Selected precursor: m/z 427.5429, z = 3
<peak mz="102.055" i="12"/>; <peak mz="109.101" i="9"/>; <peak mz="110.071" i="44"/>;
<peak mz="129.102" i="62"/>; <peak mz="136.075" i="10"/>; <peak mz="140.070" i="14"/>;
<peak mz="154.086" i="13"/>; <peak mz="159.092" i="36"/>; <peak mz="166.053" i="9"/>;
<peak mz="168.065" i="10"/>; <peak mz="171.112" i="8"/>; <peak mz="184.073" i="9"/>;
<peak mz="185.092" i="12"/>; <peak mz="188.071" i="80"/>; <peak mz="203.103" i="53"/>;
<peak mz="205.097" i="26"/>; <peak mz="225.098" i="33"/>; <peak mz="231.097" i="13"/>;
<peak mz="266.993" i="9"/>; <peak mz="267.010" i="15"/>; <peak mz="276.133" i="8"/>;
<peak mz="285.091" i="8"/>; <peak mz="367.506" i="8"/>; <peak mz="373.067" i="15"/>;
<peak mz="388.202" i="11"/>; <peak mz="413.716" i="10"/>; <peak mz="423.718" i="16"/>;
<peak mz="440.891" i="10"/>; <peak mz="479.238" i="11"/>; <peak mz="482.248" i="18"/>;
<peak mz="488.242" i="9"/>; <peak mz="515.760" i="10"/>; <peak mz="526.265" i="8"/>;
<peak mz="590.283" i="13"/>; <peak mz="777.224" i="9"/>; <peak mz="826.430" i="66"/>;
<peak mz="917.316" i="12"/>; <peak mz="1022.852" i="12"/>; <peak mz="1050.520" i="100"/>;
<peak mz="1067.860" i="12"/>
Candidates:
- TESHHRKEAW | almost certain, 99%
Modifications: none | Backbone bonds with an ion: 6 of 9 | Protein match: Aftiphilin (AFTPH, Q6ULP2) | Residues: 594-603 | Taxon: Homo sapiens | Neutral mass: 1279.607 Da | Order not fixed by the main ion series: H5-E8
Fragment ions: 1050.52 y8, 826.43 y6, 203.10 a2, 110.07 imm(H), 159.09 imm(W), 225.10 internal SH, 205.10 y1, 482.25 y7++, 231.10 b2, 590.28 y9++, 102.06 imm(E), 413.72 y6++, 276.13 y2

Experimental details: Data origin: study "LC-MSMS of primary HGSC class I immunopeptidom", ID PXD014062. This sample is of Homo sapiens origin. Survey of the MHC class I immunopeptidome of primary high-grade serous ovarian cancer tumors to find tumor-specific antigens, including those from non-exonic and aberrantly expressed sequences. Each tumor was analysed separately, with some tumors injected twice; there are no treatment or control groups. These peptides were analyzed without prior protease digestion. Spectrometer: Q Exactive HF.